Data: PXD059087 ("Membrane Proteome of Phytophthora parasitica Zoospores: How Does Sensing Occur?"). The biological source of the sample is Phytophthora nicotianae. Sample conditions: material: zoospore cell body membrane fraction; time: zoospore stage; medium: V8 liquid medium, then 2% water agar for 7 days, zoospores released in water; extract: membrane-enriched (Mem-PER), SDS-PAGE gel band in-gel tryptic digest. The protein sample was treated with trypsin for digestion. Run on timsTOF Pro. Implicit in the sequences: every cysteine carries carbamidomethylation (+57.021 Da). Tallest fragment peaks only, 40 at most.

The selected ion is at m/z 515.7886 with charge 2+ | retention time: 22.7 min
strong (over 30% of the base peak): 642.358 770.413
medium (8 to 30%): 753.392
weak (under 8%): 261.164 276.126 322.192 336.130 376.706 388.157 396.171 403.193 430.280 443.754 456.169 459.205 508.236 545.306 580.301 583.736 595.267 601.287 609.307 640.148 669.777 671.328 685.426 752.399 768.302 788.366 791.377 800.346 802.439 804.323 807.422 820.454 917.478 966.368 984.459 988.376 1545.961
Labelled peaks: b2 (261.16) | y7-H2O²⁺ (376.71) | y4 (430.28) | y5 (545.31) | b5 (601.29) | y6 (642.36) | y7-H2O (752.40) | y7-NH3 (753.39) | y7 (770.41) | y8 (917.48)
Best match: LFQPDAIAR (confident, 99%)
Mods: none
Chemical formula: C47H75N13O13
Calculated mass: 1029.5607 Da
Mass error: +1.9 ppm
Explained intensity: 69%
Bonds covered: 5 of 8
Measured neutral mass: 1029.563 Da
Order taken from the database: A6-R9